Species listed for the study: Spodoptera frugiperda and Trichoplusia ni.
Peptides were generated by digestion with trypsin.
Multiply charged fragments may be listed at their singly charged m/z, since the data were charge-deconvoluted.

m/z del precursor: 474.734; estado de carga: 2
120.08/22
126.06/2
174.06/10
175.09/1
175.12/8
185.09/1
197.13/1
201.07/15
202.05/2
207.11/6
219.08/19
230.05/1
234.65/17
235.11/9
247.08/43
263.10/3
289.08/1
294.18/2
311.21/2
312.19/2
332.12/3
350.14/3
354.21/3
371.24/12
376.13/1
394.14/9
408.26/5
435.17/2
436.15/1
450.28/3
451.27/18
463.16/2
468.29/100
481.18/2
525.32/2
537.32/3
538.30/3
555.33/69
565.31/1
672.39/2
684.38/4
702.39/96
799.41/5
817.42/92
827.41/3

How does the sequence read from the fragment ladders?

The precursor ion at m/z 474.734 carries charge 2+, so its neutral mass is 947.453 Da.

y ions in order from the C-terminus, measured from water plus a proton (19.018):
y1 175.12: +156.10 = R
y3 371.24: +196.12 = tentatively P + V, order unknown
y4 468.29: +97.05 = P
y5 555.33: +87.04 = S
y6 702.39: +147.06 = F
y7 817.42: +115.03 = D
Last y ion to whole peptide (MH+): 131.04 = M

The b-ion series, read from the N-terminus, with a start of 1.007 (one proton):
b2 247.08: +246.07 = tentatively D + M, order unknown
b3 394.14: +147.06 = F
b4 481.18: +87.04 = S

Sequence with mass gaps: MDFSP<196.12>R.

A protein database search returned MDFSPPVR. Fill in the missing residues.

196.12 Da is PV, whose residues add up to 196.121.
The whole peptide comes to 947.453 Da, against 947.453 measured.

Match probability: 99%
Annotated peaks:
mz,ion
175.12,y1
371.24,y3
468.29,y4
234.65,y4++
555.33,y5
702.39,y6
817.42,y7
247.08,b2
394.14,b3
481.18,b4
354.21,y3-NH3
450.28,y4-H2O
451.27,y4-NH3
537.32,y5-H2O
538.30,y5-NH3
684.38,y6-H2O
799.41,y7-H2O
376.13,b3-H2O
463.16,b4-H2O
219.08,a2
185.09,SP internal
197.13,PV internal
207.11,FS-CO internal
235.11,FS internal
263.10,DF internal
294.18,PPV internal
332.12,DFS-H2O internal
350.14,DFS internal
120.08,immonium F